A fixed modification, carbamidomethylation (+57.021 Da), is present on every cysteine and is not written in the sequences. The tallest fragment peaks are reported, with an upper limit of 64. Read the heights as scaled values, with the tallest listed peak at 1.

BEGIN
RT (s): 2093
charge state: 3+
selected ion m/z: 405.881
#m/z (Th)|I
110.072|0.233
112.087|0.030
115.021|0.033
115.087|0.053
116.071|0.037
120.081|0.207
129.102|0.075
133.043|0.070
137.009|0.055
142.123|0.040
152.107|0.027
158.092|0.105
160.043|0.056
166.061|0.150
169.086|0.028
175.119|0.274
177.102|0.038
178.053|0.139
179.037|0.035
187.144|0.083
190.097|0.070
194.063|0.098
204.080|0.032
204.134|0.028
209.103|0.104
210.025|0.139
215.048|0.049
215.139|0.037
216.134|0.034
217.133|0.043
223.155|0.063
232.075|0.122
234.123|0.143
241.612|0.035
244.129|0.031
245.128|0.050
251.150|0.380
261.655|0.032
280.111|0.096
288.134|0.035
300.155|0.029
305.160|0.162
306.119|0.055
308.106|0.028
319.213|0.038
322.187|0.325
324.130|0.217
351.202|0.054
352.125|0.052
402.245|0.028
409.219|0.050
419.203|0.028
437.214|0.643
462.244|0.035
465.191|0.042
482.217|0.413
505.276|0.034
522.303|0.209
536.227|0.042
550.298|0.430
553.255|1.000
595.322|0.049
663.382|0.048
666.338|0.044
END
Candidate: IHADLIACFR 0.99
Chemical formula: C54H86N16O14S; Monoisotopic mass: 1214.6230 Da; Bonds covered: 7 of 9; Measured neutral mass: 1214.621 Da; Stretches of unproven order: I1-H2, C8-F9
Annotation:
553.255 y4
437.214 b4
550.298 b5
482.217 y3
251.150 b2
322.187 b3
175.119 y1
110.072 immonium H
324.130 int. HAD
522.303 a5
120.081 immonium F
305.160 y2-NH3
232.075 int. AC
158.092 y1-NH3
209.103 int. HA
280.111 int. CF-CO
133.043 immonium C(cam)
223.155 a2
409.219 a4
663.382 b6
666.338 y5
465.191 y3-NH3
536.227 y4-NH3
241.612 y3++
204.080 int. AC-CO
112.087 immonium R-NH3
300.155 int. ADL
419.203 b4-H2O
308.106 int. CF

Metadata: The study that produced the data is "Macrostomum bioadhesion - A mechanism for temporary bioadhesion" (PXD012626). Biological source: Macrostomum lignano. Sample conditions: strain: DV1; material: adhesive footprints. Peptides were produced with trypsin as the protease. Fragment spectra were generated by HCD and measured on Q Exactive.